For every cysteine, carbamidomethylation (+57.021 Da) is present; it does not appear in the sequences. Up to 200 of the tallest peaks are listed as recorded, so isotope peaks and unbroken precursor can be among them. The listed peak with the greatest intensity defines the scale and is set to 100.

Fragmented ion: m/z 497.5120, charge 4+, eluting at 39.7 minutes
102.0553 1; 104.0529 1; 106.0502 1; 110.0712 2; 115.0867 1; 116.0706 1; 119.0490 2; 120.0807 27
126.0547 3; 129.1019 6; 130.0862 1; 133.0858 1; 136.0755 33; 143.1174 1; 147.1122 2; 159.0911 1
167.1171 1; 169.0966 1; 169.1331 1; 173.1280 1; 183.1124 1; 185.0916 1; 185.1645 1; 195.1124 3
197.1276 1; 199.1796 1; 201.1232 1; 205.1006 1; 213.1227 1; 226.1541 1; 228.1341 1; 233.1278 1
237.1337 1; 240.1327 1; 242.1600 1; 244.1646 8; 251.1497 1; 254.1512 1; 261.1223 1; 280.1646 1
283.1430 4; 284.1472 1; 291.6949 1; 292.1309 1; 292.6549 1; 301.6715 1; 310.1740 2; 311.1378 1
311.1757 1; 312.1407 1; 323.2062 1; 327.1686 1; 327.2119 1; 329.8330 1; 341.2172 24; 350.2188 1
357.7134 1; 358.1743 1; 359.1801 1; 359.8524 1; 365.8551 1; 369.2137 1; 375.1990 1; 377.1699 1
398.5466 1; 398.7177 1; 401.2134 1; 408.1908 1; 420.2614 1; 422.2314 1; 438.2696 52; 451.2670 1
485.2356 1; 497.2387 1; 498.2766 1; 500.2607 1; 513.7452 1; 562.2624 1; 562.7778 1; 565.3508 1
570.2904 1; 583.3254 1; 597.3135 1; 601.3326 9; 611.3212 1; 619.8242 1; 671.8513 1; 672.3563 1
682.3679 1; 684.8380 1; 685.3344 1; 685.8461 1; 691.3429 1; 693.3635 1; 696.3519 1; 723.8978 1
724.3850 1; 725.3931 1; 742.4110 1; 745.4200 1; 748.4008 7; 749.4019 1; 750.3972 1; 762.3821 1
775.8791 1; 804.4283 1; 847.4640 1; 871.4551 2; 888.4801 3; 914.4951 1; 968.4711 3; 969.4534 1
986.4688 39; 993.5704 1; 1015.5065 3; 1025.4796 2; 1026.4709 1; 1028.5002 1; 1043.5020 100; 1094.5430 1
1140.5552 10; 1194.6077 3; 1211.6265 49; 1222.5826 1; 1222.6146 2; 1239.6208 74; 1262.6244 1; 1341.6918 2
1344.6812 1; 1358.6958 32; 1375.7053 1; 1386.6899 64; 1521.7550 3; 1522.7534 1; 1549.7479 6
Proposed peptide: RGLRVCEDGPVFYPPPK - 0.99
Mods: only the fixed ones
Chemical formula: C90H139N25O24S
Backbone bonds with an ion: 13 of 16
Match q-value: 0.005
Protein match: Ribonuclease T2 (RNASET2, O00584)
Protein positions: 236-252
Residues whose order the peaks leave open: R1-L3, D8-G9
Fragment ions: imm E at 102.0553 | imm F at 120.0807 | y1-H2O at 129.1019 | y1-NH3 at 130.0862 | imm Y at 136.0755 | y1 at 147.1122 | int PP-CO at 167.1171 | int PV-CO at 169.1331 | int PP at 195.1124 | int PV at 197.1276 | y2-H2O at 226.1541 | int YP-CO at 233.1278 | b4^2 at 242.1600 | y2 at 244.1646 | int GPV at 254.1512 | int YP at 261.1223 | int FY-CO at 283.1430 | int FY-CO iso1 at 284.1472 | b5^2 at 291.6949 | y5-NH3^2 at 292.6549 | int FY at 311.1378 | int FY iso1 at 312.1407 | y3-H2O at 323.2062 | b3 at 327.2119 | y3 at 341.2172 | int YPP at 358.1743 | int YPP iso1 at 359.1801 | int FYP at 408.1908 | y4-H2O at 420.2614 | y4 at 438.2696 | b8-NH3^2 at 485.2356 | b9-NH3^2 at 513.7452 | b10-NH3^2 at 562.2624 | b5-NH3 at 565.3508 | y5 at 601.3326 | b12-H2O^2 at 684.8380 | b12-NH3^2 at 685.3344 | b6 at 742.4110 | y6 at 748.4008 | y6 iso1 at 749.4019 | y7 at 847.4640 | b7 at 871.4551 | b8-H2O at 968.4711 | b8-NH3 at 969.4534 | a9 at 1015.5065 | b9 at 1043.5020 | b10 at 1140.5552 | a11 at 1211.6265 | b11 at 1239.6208 | a12 at 1358.6958 | b12 at 1386.6899 | a13 at 1521.7550 | a13 iso1 at 1522.7534 | b13 at 1549.7479

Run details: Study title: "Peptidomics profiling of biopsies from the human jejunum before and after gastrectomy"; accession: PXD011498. Origin (species): Homo sapiens. Recorded for this sample: material: jejunum biopsy tissue; extract: peptides, guanidine HCl homogenate, acetonitrile precipitation, HLB solid phase extraction, reduced and alkylated. The workflow contained no protease digestion step. Spectrometer: Q Exactive.